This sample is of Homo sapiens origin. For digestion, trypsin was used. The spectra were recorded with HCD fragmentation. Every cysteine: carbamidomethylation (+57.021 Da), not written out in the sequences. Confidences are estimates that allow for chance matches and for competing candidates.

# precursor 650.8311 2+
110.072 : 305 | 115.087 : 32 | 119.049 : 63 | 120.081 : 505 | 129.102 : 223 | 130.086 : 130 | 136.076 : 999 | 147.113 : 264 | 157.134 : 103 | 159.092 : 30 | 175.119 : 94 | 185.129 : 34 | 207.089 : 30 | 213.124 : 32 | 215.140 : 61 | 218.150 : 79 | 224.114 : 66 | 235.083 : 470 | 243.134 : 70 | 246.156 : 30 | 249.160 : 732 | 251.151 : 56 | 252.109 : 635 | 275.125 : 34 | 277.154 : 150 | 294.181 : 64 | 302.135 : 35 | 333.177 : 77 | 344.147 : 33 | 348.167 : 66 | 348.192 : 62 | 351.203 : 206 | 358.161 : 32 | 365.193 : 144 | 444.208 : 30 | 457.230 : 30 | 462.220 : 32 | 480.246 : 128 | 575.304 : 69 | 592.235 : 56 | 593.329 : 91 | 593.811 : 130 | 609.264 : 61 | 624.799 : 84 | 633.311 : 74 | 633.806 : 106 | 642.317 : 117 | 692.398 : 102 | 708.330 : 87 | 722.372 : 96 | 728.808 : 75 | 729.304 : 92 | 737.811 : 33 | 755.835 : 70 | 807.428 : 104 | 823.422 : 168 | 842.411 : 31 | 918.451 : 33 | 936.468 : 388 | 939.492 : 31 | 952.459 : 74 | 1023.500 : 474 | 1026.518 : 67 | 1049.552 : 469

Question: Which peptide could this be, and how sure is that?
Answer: NHLQ[Deamidated]DVLEGFK, 99%

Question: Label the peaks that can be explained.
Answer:
147.113 → y1 +K
294.181 → y2 +F
351.203 → y3 +G
480.246 → y4 +E
593.329 → y5 +L
692.398 → y6 +V
807.428 → y7 +D
936.468 → y8 +Q[Deamidated]
1049.552 → y9 +L
593.811 → y10^2 +H
252.109 → b2 +NH
365.193 → b3 +L
609.264 → b5 +Q[Deamidated]D
708.330 → b6 +V
129.102 → y1-H2O
130.086 → y1-NH3
277.154 → y2-NH3
918.451 → y8-H2O
235.083 → b2-NH3
348.167 → b3-NH3
592.235 → b5-NH3
224.114 → a2
642.317 → precursor-NH3^2
215.140 → internal LQ[Deamidated]-CO
243.134 → internal LQ[Deamidated]
251.151 → internal HL
344.147 → internal Q[Deamidated]DV
358.161 → internal LQ[Deamidated]D
457.230 → internal LQ[Deamidated]DV
110.072 → imm H
120.081 → imm F

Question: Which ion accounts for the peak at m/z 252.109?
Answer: The peak at m/z 252.109 comes from b2, that is, the first 2 residues (NH), charge 1+.

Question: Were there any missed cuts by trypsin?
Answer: Zero missed sites.

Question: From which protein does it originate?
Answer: Keratin, type II cuticular Hb4 (KRT84, Q9NSB2), residues 240 to 250.